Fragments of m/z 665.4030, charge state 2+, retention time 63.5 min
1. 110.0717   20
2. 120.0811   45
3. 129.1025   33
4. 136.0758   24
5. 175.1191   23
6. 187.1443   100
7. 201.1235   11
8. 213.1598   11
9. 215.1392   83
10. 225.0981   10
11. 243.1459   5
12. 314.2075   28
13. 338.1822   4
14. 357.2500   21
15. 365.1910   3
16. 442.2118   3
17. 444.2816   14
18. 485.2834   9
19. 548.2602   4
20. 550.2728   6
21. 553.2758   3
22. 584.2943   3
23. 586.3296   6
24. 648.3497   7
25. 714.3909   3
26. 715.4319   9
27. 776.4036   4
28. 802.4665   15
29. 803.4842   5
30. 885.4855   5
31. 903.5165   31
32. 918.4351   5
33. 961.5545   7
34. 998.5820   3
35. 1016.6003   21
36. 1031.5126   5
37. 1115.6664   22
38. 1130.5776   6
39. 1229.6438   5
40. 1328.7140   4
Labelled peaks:
- y3 +PLK, 357.2500
- y4 +S, 444.2816
- y7 +GTL, 715.4319
- y8 +S, 802.4665
- y9 +T, 903.5165
- y10 +L, 1016.6003
- y11 +V, 1115.6664
- b2 +TI, 215.1392
- b3 +V, 314.2075
- y1-18, 129.1025
- y10-18, 998.5820
- a2, 187.1443
- internal LS, 201.1235
- internal IV, 213.1598
Possible identities:
1. TIVLTSGTLSPLK | 99%
Modifications: none
Theoretical neutral mass: 1328.7915 Da
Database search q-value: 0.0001
Protein match: Fanconi anemia group J protein homolog (Brip1, Q5SXJ3)
Taxon: Mus musculus
Stretches of unproven order: T1-I2, G7-L9, P11-K13

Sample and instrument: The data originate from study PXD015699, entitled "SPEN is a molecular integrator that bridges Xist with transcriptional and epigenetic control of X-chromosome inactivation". Sample organism: Mus musculus. Conditions of this sample: material: nuclear extract; extract: GFP-trap immunoprecipitate. enzyme=trypsin. Measured on Q Exactive HF-X (HCD).